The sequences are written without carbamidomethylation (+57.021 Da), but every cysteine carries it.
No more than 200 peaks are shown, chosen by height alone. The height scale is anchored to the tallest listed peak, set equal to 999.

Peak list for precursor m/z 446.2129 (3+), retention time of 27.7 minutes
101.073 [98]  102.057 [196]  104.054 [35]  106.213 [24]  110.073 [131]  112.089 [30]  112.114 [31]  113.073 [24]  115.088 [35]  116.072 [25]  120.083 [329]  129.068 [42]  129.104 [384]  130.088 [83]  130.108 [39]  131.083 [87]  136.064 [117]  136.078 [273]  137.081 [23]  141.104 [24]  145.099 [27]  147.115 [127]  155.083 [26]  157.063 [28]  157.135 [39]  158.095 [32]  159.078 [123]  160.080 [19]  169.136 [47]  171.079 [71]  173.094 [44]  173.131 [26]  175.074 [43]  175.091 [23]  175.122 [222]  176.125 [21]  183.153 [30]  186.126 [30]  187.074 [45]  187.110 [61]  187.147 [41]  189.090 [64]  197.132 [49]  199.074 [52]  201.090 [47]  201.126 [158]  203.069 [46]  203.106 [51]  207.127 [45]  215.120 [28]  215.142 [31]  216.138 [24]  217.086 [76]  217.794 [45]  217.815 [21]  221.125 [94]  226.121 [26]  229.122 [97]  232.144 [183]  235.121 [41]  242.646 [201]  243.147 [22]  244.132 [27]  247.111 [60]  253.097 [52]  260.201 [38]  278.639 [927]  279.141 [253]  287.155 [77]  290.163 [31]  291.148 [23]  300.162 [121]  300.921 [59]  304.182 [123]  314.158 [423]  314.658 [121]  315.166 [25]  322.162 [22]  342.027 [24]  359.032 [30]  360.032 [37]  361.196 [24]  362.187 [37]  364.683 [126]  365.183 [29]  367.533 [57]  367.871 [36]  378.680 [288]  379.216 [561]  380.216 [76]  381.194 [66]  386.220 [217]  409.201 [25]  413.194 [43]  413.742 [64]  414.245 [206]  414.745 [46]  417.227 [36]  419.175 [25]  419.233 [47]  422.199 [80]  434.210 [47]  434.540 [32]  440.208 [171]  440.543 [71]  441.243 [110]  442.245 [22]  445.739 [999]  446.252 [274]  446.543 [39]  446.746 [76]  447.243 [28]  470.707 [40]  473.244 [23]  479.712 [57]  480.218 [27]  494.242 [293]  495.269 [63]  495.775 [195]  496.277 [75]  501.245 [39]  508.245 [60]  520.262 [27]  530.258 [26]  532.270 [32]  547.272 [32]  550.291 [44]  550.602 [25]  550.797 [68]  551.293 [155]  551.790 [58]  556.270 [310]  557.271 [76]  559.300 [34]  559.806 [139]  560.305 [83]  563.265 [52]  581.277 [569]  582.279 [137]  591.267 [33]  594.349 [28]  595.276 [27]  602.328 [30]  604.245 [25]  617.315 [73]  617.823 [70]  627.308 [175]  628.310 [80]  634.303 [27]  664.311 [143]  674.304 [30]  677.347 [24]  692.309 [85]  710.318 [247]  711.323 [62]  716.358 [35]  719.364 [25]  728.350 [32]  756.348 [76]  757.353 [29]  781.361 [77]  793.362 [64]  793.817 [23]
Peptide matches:
1. FRHDAESDFGR, 99%
Formula: C57H81N19O19
Error: +15.9 ppm
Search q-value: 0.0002
Measured neutral mass: 1335.617 Da
Order not shown by the fragments: none
Assignments: 102.057 (immonium E) | 110.073 (immonium H) | 112.089 (immonium R-NH3) | 120.083 (immonium F) | 158.095 (y(1)-NH3) | 159.078 (int DA-CO) | 160.080 (int DA-CO 13C) | 173.094 (int AE-CO) | 175.074 (int SD-CO) | 175.122 (y(1)) | 176.125 (y(1) 13C) | 187.074 (int DA) | 189.090 (int ES-CO) | 199.074 (int ES-H2O) | 201.090 (int AE) | 203.069 (int SD) | 215.120 (y(2)-NH3) | 217.086 (int ES) | 221.125 (b(3)(2+)) | 232.144 (y(2)) | 253.097 (int HD) | 278.639 (b(4)(2+)) | 279.141 (b(4)(2+) 13C) | 287.155 (b(2)-NH3) | 304.182 (b(2)) | 314.158 (b(5)(2+)) | 314.658 (b(5)(2+) 13C) | 362.187 (y(3)-NH3) | 378.680 (b(6)(2+)) | 379.216 (y(3)) | 380.216 (y(3) 13C) | 409.201 (int RHD) | 413.194 (b(7)-H2O(2+)) | 422.199 (b(7)(2+)) | 440.208 (precursor-H2O(3+)) | 440.543 (precursor-H2O(3+) 13C) | 441.243 (b(3)) | 442.245 (b(3) 13C) | 470.707 (b(8)-H2O(2+)) | 479.712 (b(8)(2+)) | 480.218 (b(8)(2+) 13C) | 494.242 (y(4)) | 556.270 (b(4)) | 557.271 (b(4) 13C) | 563.265 (y(5)-H2O) | 581.277 (y(5)) | 582.279 (y(5) 13C) | 595.276 (y(10)(2+)) | 627.308 (b(5)) | 628.310 (b(5) 13C) | 692.309 (y(6)-H2O) | 710.318 (y(6)) | 711.323 (y(6) 13C) | 756.348 (b(6)) | 757.353 (b(6) 13C) | 781.361 (y(7))

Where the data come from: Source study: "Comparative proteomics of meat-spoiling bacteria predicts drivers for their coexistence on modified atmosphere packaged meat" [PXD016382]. Digestion: trypsin. Recorded with HCD fragmentation (instrument: Q Exactive HF-X).